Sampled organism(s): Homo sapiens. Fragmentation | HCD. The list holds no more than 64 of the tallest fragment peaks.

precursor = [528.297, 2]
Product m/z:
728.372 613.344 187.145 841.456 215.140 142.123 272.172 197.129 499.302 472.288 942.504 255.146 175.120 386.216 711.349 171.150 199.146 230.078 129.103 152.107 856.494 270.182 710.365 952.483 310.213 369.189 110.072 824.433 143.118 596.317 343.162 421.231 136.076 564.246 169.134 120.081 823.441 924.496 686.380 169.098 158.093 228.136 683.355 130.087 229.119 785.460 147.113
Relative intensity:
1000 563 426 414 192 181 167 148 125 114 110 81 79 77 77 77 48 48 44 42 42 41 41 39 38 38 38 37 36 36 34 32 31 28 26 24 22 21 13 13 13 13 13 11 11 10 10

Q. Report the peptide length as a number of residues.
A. Peptide length = 9 residues.

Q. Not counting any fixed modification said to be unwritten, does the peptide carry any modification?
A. Yes. Modification list: deamidation on N4.

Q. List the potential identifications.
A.
1. ITIN(deam)NLNPR: 0.99

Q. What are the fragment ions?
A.
mz,ion
728.372,y6
613.344,y5
187.145,a2
841.456,y7
215.140,b2
272.172,y2
197.129,b2-H2O
499.302,y4
942.504,y8
255.146,y2-NH3
175.120,y1
386.216,y3
711.349,y6-NH3
230.078,N(deam)N internal
310.213,b3-H2O
369.189,y3-NH3
824.433,y7-NH3
596.317,y5-NH3
343.162,IN(deam)N internal
421.231,y7++
924.496,y8-H2O
158.093,y1-NH3
228.136,NL internal
229.119,IN(deam) internal